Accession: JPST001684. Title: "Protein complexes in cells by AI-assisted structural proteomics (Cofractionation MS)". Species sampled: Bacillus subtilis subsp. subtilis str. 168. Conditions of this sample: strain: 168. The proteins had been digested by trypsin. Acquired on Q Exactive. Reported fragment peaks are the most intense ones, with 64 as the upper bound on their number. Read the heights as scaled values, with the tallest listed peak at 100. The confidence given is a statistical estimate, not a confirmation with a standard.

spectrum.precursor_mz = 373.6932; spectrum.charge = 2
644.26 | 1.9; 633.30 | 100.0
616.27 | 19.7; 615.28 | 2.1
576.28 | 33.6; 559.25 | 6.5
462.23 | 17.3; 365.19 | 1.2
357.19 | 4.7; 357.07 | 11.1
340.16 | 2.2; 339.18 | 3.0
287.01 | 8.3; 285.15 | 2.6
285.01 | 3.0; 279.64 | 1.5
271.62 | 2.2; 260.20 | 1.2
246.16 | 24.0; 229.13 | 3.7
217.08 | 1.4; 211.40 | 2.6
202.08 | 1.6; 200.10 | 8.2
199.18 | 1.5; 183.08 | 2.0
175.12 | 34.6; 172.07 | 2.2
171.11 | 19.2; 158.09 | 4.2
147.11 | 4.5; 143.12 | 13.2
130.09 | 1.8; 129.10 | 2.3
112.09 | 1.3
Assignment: LGNSEAR
Posterior probability: 0.99
Other possibilities: none in contention
Modifications: none; Formula: C29H51N11O12; Precursor mass error: -0.0 ppm; Explained intensity: 84%; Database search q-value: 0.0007; Source protein: DNA gyrase subunit B (gyrB, P05652); Species: Bacillus subtilis; Observed mass: 745.372 Da
Annotated peaks: 112.09 imm R-NH3; 143.12 a2; 158.09 y1-NH3; 171.11 b2; 172.07 GN internal; 175.12 y1; 202.08 NS internal; 217.08 SE internal; 229.13 y2-NH3; 246.16 y2; 279.64 y5-H2O(2+); 285.15 b3; 357.19 y3-H2O; 462.23 y4; 559.25 y5-NH3; 576.28 y5; 615.28 y6-H2O; 616.27 y6-NH3; 633.30 y6